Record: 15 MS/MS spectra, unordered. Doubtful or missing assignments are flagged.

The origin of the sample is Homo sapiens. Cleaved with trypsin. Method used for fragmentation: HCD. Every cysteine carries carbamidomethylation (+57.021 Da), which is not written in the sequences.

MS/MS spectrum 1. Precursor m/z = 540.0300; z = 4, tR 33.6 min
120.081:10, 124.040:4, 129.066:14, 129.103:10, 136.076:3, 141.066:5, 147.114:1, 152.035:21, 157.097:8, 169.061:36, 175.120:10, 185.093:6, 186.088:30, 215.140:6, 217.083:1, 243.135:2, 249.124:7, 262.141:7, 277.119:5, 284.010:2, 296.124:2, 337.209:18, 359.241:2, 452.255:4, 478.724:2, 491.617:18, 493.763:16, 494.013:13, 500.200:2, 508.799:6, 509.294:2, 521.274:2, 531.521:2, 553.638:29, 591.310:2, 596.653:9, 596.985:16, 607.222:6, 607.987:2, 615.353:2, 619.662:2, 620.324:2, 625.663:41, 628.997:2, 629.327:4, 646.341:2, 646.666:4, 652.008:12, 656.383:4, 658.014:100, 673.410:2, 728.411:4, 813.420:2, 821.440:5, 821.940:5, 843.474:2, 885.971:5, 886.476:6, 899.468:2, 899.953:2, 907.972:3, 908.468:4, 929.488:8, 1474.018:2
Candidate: GQPSEGESRNVLTESARIAR
Certainty: confident, 99%
Lower-ranked matches: none in contention
Explained peaks: 157.097 -> int PS-28, 169.061 -> b2-17, 175.120 -> y1, 185.093 -> int PS, 186.088 -> b2, 215.140 -> int LT, 217.083 -> int SE, 337.209 -> y6^2, 359.241 -> y3, 452.255 -> y8^2, 491.617 -> y13^3, 493.763 -> y18^4, 494.013 -> y18^4+i, 500.200 -> int PSEGE, 508.799 -> y9^2, 553.638 -> y15^3, 596.653 -> y16^3, 596.985 -> y16^3+i, 615.353 -> y11^2, 625.663 -> y17^3, 656.383 -> y6-17, 658.014 -> y18^3, 673.410 -> y6, 728.411 -> y13-17^2, 821.440 -> y15-17^2, 821.940 -> y15-17^2+i, 886.476 -> y8-17

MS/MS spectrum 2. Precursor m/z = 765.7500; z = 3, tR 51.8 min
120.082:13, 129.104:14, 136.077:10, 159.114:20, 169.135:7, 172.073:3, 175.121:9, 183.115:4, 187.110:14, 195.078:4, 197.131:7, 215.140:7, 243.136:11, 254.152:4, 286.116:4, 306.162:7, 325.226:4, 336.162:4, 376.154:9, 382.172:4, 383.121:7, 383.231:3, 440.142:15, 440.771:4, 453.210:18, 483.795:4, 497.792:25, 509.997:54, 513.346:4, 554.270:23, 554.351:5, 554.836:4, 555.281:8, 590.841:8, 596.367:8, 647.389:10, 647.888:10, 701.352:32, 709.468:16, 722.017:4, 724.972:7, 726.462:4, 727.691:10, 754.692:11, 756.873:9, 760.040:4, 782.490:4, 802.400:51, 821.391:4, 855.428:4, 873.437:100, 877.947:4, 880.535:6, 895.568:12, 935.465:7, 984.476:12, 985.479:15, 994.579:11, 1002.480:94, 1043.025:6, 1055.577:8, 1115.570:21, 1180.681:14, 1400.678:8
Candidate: VSPVKVTALGGGNLEATFTFMR
Certainty: confident, 99%
Lower-ranked matches: none in contention
Explained peaks: 120.082 -> immonium F, 159.114 -> a2, 169.135 -> int PV-28, 172.073 -> int GN, 175.121 -> y1, 187.110 -> b2, 197.131 -> int PV, 215.140 -> int LE-28, 243.136 -> int LE, 286.116 -> int GGGN, 306.162 -> y2, 325.226 -> int PVK, 383.231 -> b4, 590.841 -> b13^2, 647.389 -> b14^2, 647.888 -> b14^2+i, 701.352 -> y5, 782.490 -> b8, 802.400 -> y6, 855.428 -> y7-18, 873.437 -> y7, 895.568 -> b9, 984.476 -> y8-18, 985.479 -> y8-18+i, 1002.480 -> y8, 1115.570 -> y9, 1180.681 -> b13, 1400.678 -> y13

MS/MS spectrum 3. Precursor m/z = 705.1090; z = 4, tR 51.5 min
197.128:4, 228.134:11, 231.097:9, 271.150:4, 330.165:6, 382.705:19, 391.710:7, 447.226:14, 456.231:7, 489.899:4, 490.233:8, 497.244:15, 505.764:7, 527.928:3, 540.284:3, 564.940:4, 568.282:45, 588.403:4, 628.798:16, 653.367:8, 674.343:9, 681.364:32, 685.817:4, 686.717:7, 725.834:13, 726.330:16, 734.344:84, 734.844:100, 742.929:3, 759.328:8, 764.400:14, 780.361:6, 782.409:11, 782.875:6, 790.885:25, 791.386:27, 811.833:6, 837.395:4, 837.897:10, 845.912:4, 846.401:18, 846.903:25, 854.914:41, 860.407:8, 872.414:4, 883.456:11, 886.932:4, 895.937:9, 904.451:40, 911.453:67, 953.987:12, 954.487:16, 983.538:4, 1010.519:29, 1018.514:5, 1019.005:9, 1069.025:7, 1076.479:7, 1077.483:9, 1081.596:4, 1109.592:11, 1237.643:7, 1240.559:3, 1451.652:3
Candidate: RNPEAITEVVQLPNHFSNRYYNR
Certainty: confident, 99%
Lower-ranked matches: none in contention
Explained peaks: 228.134 -> int VQ, 231.097 -> int TE, 271.150 -> b2, 330.165 -> int TEV, 382.705 -> b7-18^2, 391.710 -> b7^2, 447.226 -> b8-18^2, 456.231 -> b8^2, 489.899 -> y11^3, 497.244 -> b4, 505.764 -> b9^2, 540.284 -> a5, 568.282 -> b5, 628.798 -> y9^2, 653.367 -> a6, 681.364 -> b6, 685.817 -> y10^2, 725.834 -> y11-17^2, 726.330 -> y11-17^2+i, 734.344 -> y11^2, 734.844 -> y11^2+i, 764.400 -> b7-18, 782.409 -> b7, 790.885 -> y12^2, 791.386 -> y12^2+i, 845.912 -> y13-18^2, 846.401 -> y13-17^2, 846.903 -> y13-17^2+i, 854.914 -> y13^2, 883.456 -> a8, 895.937 -> y14-17^2, 904.451 -> y14^2, 911.453 -> b8, 953.987 -> y15^2, 954.487 -> y15^2+i, 1010.519 -> b9, 1069.025 -> y17^2, 1081.596 -> a10, 1109.592 -> b10, 1237.643 -> b11

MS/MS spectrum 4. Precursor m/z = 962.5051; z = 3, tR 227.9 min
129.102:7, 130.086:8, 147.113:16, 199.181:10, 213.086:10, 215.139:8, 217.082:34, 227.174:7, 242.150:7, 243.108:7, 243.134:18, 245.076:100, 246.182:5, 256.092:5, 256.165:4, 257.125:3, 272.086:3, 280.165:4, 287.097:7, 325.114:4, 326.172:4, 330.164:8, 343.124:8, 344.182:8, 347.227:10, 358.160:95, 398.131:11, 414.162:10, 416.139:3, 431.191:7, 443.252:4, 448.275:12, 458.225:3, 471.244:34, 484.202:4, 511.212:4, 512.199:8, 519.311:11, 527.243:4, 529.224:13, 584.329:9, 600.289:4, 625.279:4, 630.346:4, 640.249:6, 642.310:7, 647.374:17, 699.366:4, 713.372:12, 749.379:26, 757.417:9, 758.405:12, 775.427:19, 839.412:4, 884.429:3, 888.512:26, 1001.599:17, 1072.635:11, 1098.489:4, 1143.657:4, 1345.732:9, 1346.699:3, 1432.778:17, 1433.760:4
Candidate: DELILEGNDIELVSN[Deamidated]SAALIQQATTVK
Certainty: confident, 99%
Lower-ranked matches: none in contention
Explained peaks: 129.102 -> y1-18, 130.086 -> y1-17, 147.113 -> y1, 199.181 -> int LI-28, 215.139 -> int EL-28, 217.082 -> a2, 227.174 -> int LI, 242.150 -> int IQ, 243.134 -> int EL, 245.076 -> b2, 246.182 -> y2, 256.165 -> int AAL, 257.125 -> int QQ, 287.097 -> int GND, 330.164 -> a3, 347.227 -> y3, 358.160 -> b3, 416.139 -> int EGND, 443.252 -> a4, 448.275 -> y4, 471.244 -> b4, 519.311 -> y5, 584.329 -> b5, 630.346 -> y6-17, 647.374 -> y6, 713.372 -> b6, 757.417 -> y7-18, 758.405 -> y7-17, 775.427 -> y7, 884.429 -> b8, 888.512 -> y8, 1001.599 -> y9, 1072.635 -> y10, 1143.657 -> y11, 1345.732 -> y13, 1432.778 -> y14

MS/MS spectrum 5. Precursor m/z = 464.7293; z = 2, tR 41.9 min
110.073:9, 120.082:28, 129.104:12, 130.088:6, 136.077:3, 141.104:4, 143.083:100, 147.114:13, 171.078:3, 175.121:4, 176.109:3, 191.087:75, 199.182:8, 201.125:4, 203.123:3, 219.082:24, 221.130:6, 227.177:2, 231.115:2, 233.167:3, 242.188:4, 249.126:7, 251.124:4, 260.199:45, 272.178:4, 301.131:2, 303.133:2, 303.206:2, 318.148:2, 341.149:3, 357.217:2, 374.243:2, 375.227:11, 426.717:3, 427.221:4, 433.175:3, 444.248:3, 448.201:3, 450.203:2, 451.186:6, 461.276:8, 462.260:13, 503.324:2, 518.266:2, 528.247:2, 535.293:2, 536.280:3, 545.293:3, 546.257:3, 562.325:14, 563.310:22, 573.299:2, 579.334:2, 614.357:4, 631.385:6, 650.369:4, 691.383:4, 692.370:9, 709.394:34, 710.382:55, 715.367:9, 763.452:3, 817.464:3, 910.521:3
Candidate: SMFTSN[Deamidated]LK
Certainty: confident, 99%
Lower-ranked matches: none in contention
Explained peaks: 120.082 -> immonium F, 129.104 -> y1-18, 130.088 -> y1-17, 147.114 -> y1, 191.087 -> a2, 219.082 -> b2, 221.130 -> int FT-28, 231.115 -> int FT-18, 242.188 -> y2-18, 249.126 -> int FT, 260.199 -> y2, 357.217 -> y3-18, 375.227 -> y3, 444.248 -> y4-18, 451.186 -> int FTSN[Deamidated], 462.260 -> y4, 545.293 -> y5-18, 563.310 -> y5, 692.370 -> y6-18, 710.382 -> y6

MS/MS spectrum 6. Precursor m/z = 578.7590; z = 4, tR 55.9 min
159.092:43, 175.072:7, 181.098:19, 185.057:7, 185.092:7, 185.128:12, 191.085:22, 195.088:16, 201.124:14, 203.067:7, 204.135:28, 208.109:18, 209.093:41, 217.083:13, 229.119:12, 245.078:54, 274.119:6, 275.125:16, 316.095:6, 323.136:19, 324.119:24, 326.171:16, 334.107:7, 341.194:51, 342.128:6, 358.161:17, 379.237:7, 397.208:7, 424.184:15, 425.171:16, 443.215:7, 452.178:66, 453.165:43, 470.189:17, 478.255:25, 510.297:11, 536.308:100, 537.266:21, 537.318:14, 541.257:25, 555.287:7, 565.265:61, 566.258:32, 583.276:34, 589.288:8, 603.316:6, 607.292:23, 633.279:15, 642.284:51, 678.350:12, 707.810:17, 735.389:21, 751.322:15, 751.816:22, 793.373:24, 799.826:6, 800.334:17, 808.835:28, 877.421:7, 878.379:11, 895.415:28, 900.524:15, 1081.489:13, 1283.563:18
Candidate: QPDELLDSMSDWCKEHHGK
Certainty: confident, 99%
Lower-ranked matches: none in contention
Explained peaks: 159.092 -> immonium W, 175.072 -> int DS-28, 185.057 -> int DS-18, 195.088 -> int HG, 201.124 -> int LD-28, 203.067 -> int DS, 204.135 -> y2, 208.109 -> b2-18, 209.093 -> b2-17, 217.083 -> int DE-28, 229.119 -> int LD, 245.078 -> int DE, 275.125 -> int HH, 316.095 -> int DSM-18, 323.136 -> b3-18, 324.119 -> b3-17, 334.107 -> int DSM, 341.194 -> y3, 342.128 -> int PDE, 358.161 -> int DEL, 452.178 -> b4-18, 453.165 -> b4-17, 470.189 -> b4, 478.255 -> y4, 541.257 -> y8^2, 565.265 -> b5-18, 583.276 -> b5, 589.288 -> y5-18, 607.292 -> y5, 633.279 -> y10-18^2, 642.284 -> y10^2, 678.350 -> b6-18, 707.810 -> y11^2, 735.389 -> y6, 751.322 -> y12^2, 751.816 -> y12^2+i, 793.373 -> b7-18, 799.826 -> y13-18^2, 800.334 -> y13-17^2, 808.835 -> y13^2, 877.421 -> y7-18, 895.415 -> y7, 1081.489 -> y8, 1283.563 -> y10

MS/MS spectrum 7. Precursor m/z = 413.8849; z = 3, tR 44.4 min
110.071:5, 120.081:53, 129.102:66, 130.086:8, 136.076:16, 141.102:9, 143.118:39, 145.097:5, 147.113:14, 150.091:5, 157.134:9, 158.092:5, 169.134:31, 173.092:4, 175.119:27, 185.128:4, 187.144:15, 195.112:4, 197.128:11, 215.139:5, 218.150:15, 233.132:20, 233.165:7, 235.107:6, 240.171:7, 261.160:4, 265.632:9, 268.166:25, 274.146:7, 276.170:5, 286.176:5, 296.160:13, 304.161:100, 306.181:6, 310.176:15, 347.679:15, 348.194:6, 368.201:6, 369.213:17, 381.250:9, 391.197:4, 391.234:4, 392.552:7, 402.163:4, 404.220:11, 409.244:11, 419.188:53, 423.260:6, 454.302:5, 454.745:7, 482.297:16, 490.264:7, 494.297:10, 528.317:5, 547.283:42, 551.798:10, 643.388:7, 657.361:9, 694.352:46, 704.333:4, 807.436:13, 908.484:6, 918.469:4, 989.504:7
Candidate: M[Oxidation]LATLFKDER
Certainty: confident, 99%
Lower-ranked matches: none in contention
Explained peaks: 120.081 -> immonium F, 145.097 -> int AT-28, 157.134 -> int LA-28, 158.092 -> y1-17, 173.092 -> int AT, 175.119 -> y1, 185.128 -> int LA, 187.144 -> int TL-28, 197.128 -> b2-64, 215.139 -> int TL, 233.132 -> a2, 233.165 -> int LF-28, 261.160 -> int LF, 265.632 -> y4-17^2, 268.166 -> b3-64, 274.146 -> y4^2, 276.170 -> int FK, 286.176 -> int LAT, 304.161 -> y2, 347.679 -> y5^2, 369.213 -> b4-64, 391.197 -> int FKD, 392.552 -> precursor-64^3, 402.163 -> y3-17, 404.220 -> y6^2, 419.188 -> y3, 454.745 -> y7^2, 482.297 -> b5-64, 490.264 -> y8^2, 547.283 -> y4, 694.352 -> y5, 807.436 -> y6, 908.484 -> y7, 918.469 -> b8-18

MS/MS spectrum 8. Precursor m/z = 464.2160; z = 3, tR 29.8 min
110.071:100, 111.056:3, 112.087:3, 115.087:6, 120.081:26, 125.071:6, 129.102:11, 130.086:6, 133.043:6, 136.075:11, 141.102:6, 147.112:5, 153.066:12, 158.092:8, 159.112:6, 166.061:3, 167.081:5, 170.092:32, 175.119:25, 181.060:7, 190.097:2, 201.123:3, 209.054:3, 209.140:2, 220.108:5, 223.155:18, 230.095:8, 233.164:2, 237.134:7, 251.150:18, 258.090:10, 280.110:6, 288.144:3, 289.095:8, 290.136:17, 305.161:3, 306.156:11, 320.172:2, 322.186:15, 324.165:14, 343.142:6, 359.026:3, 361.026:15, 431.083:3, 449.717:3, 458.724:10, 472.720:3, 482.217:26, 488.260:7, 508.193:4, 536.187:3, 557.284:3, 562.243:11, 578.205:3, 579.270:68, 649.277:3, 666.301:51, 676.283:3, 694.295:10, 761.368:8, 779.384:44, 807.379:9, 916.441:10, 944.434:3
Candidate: [Carbamyl]-NMSVHLSPCFR
Certainty: confident, 99%
Lower-ranked matches: none in contention
Explained peaks: 110.071 -> immonium H, 112.087 -> immonium R-17, 120.081 -> immonium F, 133.043 -> immonium C(cam), 158.092 -> y1-17, 175.119 -> y1, 201.123 -> int LS, 209.140 -> int VH-28, 223.155 -> int HL-28, 230.095 -> int PC-28, 237.134 -> int VH, 251.150 -> int HL, 258.090 -> int PC, 289.095 -> b2, 290.136 -> y4^2, 305.161 -> y2-17, 306.156 -> int SVH-18, 322.186 -> y2, 324.165 -> int SVH, 449.717 -> y7-18^2, 458.724 -> y7^2, 482.217 -> y3, 562.243 -> y4-17, 579.270 -> y4, 649.277 -> y5-17, 666.301 -> y5, 761.368 -> y6-18, 779.384 -> y6, 916.441 -> y7

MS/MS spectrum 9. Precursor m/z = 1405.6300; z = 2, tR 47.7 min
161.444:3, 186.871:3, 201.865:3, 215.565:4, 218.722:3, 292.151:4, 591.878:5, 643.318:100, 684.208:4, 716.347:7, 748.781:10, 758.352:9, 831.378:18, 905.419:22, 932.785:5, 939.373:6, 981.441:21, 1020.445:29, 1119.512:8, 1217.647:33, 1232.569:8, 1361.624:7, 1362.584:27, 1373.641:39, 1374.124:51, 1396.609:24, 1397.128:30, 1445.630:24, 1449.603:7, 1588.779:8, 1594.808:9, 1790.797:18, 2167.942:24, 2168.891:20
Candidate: KEVEETDEM[Oxidation]DQVELVDFDPNQER
Certainty: fairly confident, 90%
Lower-ranked matches: none in contention
Explained peaks: 643.318 -> y5, 716.347 -> b6, 758.352 -> y6, 831.378 -> b7, 905.419 -> y7, 981.441 -> y16-18^2, 1020.445 -> y8, 1119.512 -> y9, 1232.569 -> y10, 1361.624 -> y11, 1396.609 -> precursor-18^2, 1397.128 -> precursor-17^2, 1449.603 -> b12, 1588.779 -> y13, 1790.797 -> b15, 2167.942 -> b18

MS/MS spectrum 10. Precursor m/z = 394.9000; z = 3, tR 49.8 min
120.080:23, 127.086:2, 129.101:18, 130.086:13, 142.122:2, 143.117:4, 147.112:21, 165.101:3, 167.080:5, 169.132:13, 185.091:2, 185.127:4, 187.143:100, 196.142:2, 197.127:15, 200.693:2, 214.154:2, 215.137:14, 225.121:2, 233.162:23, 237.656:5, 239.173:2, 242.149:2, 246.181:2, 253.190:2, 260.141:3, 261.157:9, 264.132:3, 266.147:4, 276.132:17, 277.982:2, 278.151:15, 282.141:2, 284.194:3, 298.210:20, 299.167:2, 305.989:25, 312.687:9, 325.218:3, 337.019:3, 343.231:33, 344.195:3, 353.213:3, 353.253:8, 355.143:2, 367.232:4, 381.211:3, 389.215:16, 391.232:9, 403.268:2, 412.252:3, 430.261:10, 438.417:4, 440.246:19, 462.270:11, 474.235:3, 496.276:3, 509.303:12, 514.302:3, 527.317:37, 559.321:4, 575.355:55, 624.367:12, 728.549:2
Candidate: LFQLGPPSPVK
Certainty: confident, 99%
Lower-ranked matches: none in contention
Explained peaks: 120.080 -> immonium F, 129.101 -> y1-18, 130.086 -> y1-17, 147.112 -> y1, 233.162 -> a2, 246.181 -> y2, 261.157 -> b2, 264.132 -> int PPS-18, 282.141 -> int PPS, 299.167 -> int QLG, 312.687 -> y6^2, 343.231 -> y3, 381.211 -> int PSPV, 389.215 -> b3, 412.252 -> y4-18, 430.261 -> y4, 509.303 -> y5-18, 527.317 -> y5, 559.321 -> b5, 624.367 -> y6

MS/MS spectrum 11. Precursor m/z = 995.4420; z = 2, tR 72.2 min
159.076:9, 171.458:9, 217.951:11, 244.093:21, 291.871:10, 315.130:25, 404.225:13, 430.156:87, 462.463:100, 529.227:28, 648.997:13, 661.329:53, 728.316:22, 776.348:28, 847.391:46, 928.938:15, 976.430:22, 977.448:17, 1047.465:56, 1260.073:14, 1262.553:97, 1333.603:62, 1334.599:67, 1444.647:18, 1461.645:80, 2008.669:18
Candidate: DAQDVQASQAEADQQ[Deamidated]QTR
Certainty: leaning, 65%
Lower-ranked matches: DAQDVQASQAEADQ[Deamidated]QQTR - doubtful, 30%
Positional isomers that this scan does not fully resolve.
Explained peaks (top candidate): 159.076 -> a2, 244.093 -> int QD, 315.130 -> b3, 404.225 -> y3, 430.156 -> b4, 529.227 -> b5, 661.329 -> y5, 728.316 -> b7, 776.348 -> y6, 847.391 -> y7, 928.938 -> y17-18^2, 976.430 -> y8, 1047.465 -> y9, 1262.553 -> y11, 1333.603 -> y12, 1334.599 -> y12+i, 1444.647 -> y13-17, 1461.645 -> y13

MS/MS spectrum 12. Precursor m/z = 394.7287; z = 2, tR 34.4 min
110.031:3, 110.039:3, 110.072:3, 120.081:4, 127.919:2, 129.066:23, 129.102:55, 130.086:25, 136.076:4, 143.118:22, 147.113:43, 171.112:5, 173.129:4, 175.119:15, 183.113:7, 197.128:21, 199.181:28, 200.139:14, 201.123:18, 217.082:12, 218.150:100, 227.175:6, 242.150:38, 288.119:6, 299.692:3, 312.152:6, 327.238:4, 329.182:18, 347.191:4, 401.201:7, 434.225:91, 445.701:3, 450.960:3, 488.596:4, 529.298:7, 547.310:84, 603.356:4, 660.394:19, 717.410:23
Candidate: AGLLSQ[Deamidated]AK
Certainty: confident, 99%
Lower-ranked matches: none in contention
Explained peaks: 129.066 -> b2, 129.102 -> y1-18, 130.086 -> y1-17, 143.118 -> int GL-28, 147.113 -> y1, 171.112 -> int GL, 199.181 -> int LL-28, 200.139 -> y2-18, 201.123 -> y2-17, 217.082 -> int SQ[Deamidated], 218.150 -> y2, 227.175 -> int LL, 242.150 -> b3, 288.119 -> int SQ[Deamidated]A, 329.182 -> y3-18, 347.191 -> y3, 401.201 -> int LSQ[Deamidated]A, 434.225 -> y4, 529.298 -> y5-18, 547.310 -> y5, 660.394 -> y6, 717.410 -> y7

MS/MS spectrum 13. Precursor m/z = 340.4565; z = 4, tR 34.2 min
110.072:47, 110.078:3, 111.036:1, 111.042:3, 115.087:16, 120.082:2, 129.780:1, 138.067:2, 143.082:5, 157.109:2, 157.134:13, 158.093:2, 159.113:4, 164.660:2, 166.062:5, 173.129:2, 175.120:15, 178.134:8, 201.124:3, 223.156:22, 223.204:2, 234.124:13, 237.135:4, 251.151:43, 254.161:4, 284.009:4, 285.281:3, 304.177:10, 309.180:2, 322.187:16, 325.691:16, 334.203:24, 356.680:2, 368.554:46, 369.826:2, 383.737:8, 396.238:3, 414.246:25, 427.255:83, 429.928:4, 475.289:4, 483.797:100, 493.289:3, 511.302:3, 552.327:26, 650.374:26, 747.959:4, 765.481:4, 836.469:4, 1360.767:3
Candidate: AALHLSVPRPAAR
Certainty: confident, 99%
Lower-ranked matches: none in contention
Explained peaks: 110.072 -> immonium H, 115.087 -> a2, 143.082 -> b2, 157.109 -> y1-18, 158.093 -> y1-17, 173.129 -> int LS-28, 175.120 -> y1, 201.124 -> int LS, 223.156 -> int LH-28, 251.151 -> int LH, 254.161 -> int PR, 322.187 -> int ALH, 325.691 -> y6-17^2, 334.203 -> y6^2, 368.554 -> y10^3, 383.737 -> y7^2, 396.238 -> y4-18, 414.246 -> y4, 427.255 -> y8^2, 429.928 -> y12^3, 475.289 -> y9-17^2, 483.797 -> y9^2, 493.289 -> int PRPAA, 552.327 -> y10^2, 650.374 -> y6-17, 836.469 -> y8-17

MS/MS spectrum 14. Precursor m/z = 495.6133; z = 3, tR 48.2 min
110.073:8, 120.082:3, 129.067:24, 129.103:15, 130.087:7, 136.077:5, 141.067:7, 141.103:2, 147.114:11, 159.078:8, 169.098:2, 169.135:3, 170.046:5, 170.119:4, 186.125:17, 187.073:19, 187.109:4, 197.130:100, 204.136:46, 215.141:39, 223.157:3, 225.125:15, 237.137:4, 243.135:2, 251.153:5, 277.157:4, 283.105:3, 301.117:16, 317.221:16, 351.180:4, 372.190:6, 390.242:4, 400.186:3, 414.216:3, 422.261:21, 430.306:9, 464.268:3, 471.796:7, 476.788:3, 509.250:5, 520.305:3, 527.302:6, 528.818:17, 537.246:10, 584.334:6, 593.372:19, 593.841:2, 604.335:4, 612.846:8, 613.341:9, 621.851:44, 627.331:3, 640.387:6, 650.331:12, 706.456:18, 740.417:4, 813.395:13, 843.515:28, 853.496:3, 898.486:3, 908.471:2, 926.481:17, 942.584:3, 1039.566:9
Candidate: EIGENVHIYLIGK
Certainty: confident, 99%
Lower-ranked matches: none in contention
Explained peaks: 110.073 -> immonium H, 129.103 -> y1-18, 130.087 -> y1-17, 136.077 -> immonium Y, 147.114 -> y1, 159.078 -> int GE-28, 186.125 -> y2-18, 187.073 -> int GE, 187.109 -> y2-17, 204.136 -> y2, 215.141 -> a2, 223.157 -> int HI-28, 225.125 -> b2-18, 237.137 -> int VH, 243.135 -> b2, 251.153 -> int HI, 277.157 -> int IY, 283.105 -> int GEN-18, 301.117 -> int GEN, 317.221 -> y3, 351.180 -> int NVH, 390.242 -> int IYL, 400.186 -> int GENV, 414.216 -> int HIY, 422.261 -> y7^2, 430.306 -> y4, 464.268 -> int NVHI, 471.796 -> y8^2, 520.305 -> y9-17^2, 527.302 -> int HIYL, 528.818 -> y9^2, 584.334 -> y10-18^2, 593.372 -> y5, 612.846 -> y11-18^2, 613.341 -> y11-17^2, 621.851 -> y11^2, 706.456 -> y6, 843.515 -> y7, 942.584 -> y8

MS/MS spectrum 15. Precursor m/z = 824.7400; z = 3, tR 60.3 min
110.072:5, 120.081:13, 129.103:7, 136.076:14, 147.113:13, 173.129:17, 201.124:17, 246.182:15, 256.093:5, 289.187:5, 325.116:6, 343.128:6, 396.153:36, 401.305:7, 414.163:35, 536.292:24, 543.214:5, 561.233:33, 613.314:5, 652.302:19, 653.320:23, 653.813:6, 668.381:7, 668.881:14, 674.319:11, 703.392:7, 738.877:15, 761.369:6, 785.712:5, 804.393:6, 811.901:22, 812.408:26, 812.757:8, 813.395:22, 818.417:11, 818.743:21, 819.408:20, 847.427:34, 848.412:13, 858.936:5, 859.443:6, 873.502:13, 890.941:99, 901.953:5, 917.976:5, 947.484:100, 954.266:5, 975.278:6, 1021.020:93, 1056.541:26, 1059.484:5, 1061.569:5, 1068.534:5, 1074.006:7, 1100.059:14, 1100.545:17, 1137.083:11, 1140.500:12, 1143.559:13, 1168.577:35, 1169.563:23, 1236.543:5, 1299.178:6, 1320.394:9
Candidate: EGSSAFLSAFAVHPVSEGTLM[Oxidation]YR
Certainty: fairly confident, 90%
Lower-ranked matches: none in contention
Explained peaks: 110.072 -> immonium H, 120.081 -> immonium F, 136.076 -> immonium Y, 173.129 -> int LS-28, 201.124 -> int LS, 256.093 -> b3-18, 343.128 -> b4-18, 414.163 -> b5-18, 561.233 -> b6-18, 653.320 -> y11^2, 674.319 -> b7-18, 811.901 -> y14^2, 812.408 -> y14^2+i, 818.743 -> precursor-18^3, 847.427 -> y15^2, 890.941 -> y16^2, 947.484 -> y17^2, 1021.020 -> y18^2, 1056.541 -> y19^2, 1100.059 -> y20^2, 1143.559 -> y21^2, 1168.577 -> y10